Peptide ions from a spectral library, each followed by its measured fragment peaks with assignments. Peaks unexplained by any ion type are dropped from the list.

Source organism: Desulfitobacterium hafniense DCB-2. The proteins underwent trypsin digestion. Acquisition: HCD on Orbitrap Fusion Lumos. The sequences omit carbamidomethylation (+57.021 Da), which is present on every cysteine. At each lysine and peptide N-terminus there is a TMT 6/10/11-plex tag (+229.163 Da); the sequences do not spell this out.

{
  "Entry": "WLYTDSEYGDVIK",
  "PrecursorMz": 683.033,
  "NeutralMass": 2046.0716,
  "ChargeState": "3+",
  "data": [[102.055, 8.6, "immonium E"], [136.076, 94.3, "immonium Y"], [230.171, 89.8, "cleaved tag"], [336.120, 19.3, "int(YGD)"], [376.277, 99.4, "y1"], [416.251, 29.2, "b1"], [489.362, 100.0, "y2"], [529.335, 47.7, "b2"], [588.430, 22.7, "y3"], [692.399, 41.0, "b3"], [703.457, 13.9, "y4"], [760.478, 28.9, "y5"], [793.446, 13.3, "b4"], [908.474, 56.0, "b5"], [923.541, 8.1, "y6"], [977.496, 21.3, "b6-H2O"], [995.506, 24.6, "b6"], [1096.553, 18.5, "a7"], [1106.537, 10.6, "b7-H2O"], [1124.548, 42.0, "b7"], [1459.660, 8.7, "b10"]]
}
Assignment confidence: very strong, 99%